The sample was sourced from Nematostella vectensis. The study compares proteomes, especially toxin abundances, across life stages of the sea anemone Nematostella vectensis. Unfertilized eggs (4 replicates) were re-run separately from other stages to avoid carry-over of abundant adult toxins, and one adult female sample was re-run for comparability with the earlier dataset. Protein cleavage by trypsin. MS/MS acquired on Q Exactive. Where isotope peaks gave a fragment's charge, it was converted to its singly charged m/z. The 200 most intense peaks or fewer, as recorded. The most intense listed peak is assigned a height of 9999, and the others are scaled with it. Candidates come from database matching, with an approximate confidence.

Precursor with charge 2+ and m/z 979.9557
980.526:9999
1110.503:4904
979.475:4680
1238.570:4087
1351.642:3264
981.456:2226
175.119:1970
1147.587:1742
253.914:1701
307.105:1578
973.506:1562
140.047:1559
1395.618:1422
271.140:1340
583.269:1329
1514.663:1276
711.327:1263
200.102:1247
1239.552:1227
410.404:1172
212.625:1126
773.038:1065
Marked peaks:
y(1)	175.119
y(4)	583.269
y(5)	711.327
y(9)	1110.503
y(10)	1238.570
y(11)	1351.642
b(2)	200.102
b(3)	271.140
What it could be:
1. AQASSYLQENGVQNYMR 0.99
Molecular formula: C82H127N25O29S | Theoretical neutral mass: 1957.8952 Da | Intensity explained: 38% | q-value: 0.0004 | Source protein: Cullin-5 (NEMVEDRAFT_v1g244232, A7SC24) | Taxon: Nematostella vectensis | Observed mass: 1957.897 Da